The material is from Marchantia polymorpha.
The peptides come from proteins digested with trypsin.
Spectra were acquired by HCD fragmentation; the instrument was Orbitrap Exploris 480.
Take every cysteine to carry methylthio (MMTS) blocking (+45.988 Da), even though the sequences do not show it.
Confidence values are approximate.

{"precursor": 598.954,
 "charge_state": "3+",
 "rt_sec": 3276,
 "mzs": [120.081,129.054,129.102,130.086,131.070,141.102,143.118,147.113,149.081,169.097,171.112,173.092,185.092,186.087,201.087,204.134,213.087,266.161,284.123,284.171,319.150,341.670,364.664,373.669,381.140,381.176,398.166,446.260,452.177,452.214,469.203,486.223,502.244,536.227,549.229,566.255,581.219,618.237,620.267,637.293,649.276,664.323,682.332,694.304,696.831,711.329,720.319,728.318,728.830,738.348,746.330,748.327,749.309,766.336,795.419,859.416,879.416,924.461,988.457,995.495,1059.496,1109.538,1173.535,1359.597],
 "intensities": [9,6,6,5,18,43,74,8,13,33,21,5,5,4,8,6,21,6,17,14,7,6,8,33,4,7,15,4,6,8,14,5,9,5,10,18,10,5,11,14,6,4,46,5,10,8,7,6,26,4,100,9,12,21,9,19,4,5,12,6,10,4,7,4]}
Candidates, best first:
  AVPAPDANAELPM[Oxidation]SMHK (90%)
  AVPAPDANAELPMSM[Oxidation]HK (5%)
PTMs: oxidation on M13; Chemical formula: C76H123N21O25S2; Theoretical neutral mass: 1793.8440 Da; Intensity explained: 77%; Bonds covered: 12 of 16; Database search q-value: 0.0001; Order not fixed by the main ion series: A1-V2, P3-A4, D6-A7, S14-M15
Labelled peaks for the leading candidate: 746.330 is y6, 143.118 is a2, 682.332 is y6-64, 141.102 is PA-28 internal, 169.097 is PA internal, 373.669 is y6(2+), 728.830 is y13(2+), 171.112 is b2, 213.087 is PD internal, 859.416 is y7, 566.255 is PAPDAN internal, 284.123 is APD internal, 398.166 is PDAN internal, 284.171 is y2, 469.203 is PDANA internal, 988.457 is y8, 696.831 is y13-64(2+), 1059.496 is y9, 795.419 is y7-64, 502.244 is y4, 452.214 is PAPDA internal, 147.113 is y1, 201.087 is AE internal, 364.664 is y6-18(2+), 720.319 is y13-17(2+), 1173.535 is y10, 381.176 is PAPD internal, 341.670 is y6-64(2+), 728.318 is y6-18, 129.102 is y1-18, 649.276 is y5, 266.161 is y2-18, 995.495 is y9-64, 173.092 is AE-28 internal, 924.461 is y8-64, 130.086 is y1-17, 486.223 is y8-17(2+), 185.092 is PD-28 internal, 1109.538 is y10-64, 186.087 is AN internal, 1359.597 is y12